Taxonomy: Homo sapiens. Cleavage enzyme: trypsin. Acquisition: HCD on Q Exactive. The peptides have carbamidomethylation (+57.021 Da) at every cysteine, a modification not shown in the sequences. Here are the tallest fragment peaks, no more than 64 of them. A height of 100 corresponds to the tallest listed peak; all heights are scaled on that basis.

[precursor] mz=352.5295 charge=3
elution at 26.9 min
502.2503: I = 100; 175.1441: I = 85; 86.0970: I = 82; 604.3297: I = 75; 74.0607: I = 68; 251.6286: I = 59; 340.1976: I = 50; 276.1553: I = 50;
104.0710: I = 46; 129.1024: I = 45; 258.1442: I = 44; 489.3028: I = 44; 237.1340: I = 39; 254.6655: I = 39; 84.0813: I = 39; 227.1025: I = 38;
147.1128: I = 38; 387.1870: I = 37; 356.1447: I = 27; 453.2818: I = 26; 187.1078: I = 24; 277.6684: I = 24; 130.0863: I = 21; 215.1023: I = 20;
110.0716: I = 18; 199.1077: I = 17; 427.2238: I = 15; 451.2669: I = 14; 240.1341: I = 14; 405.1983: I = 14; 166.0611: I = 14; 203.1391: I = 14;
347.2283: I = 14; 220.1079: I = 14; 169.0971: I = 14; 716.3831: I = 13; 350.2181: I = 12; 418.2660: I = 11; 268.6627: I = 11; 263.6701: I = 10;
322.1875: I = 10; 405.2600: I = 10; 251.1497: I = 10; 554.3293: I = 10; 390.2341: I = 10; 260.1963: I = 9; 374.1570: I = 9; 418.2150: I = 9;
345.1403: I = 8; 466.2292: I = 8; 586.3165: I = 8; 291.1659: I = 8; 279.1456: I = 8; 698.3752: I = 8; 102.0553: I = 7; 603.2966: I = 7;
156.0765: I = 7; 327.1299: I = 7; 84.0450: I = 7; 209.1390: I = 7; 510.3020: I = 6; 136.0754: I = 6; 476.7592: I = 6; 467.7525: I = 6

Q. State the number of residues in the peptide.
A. 9 amino acid residues.

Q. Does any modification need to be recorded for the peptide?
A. No, there is none to report.

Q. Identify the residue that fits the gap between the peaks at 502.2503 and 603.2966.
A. The observed gap, 101.0463, agrees with the residue mass of threonine (T), 101.0477.

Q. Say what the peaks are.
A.
  147.1128 y1 +K
  74.0607 y1²⁺
  276.1553 y2 +E
  405.1983 y3 +E
  502.2503 y4 +P
  251.6286 y4²⁺
  603.2966 y5 +T
  453.2818 b4
  554.3293 b5 +T
  277.6684 b5²⁺
  129.1024 y1-H2O
  130.0863 y1-NH3
  258.1442 y2-H2O
  387.1870 y3-H2O
  268.6627 b5-H2O²⁺
  340.1976 internal PKN
  356.1447 internal PEE
  84.0450 E-H2O immonium
  84.0813 K-NH3 immonium
  86.0970 L/I immonium
  102.0553 E immonium

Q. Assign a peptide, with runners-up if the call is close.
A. LPKNTPEEK
Chance of being right: 0.99

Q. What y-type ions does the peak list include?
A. y1, y2, y3, y4 and y5.

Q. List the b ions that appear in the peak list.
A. b4 and b5.

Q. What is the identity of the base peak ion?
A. Assignment for m/z 502.2503: y4, i.e. the last 4 residues (PEEK), charge 1+.

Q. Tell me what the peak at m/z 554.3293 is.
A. It is b5 at m/z 554.3293: the first 5 residues (LPKNT), charge 1+.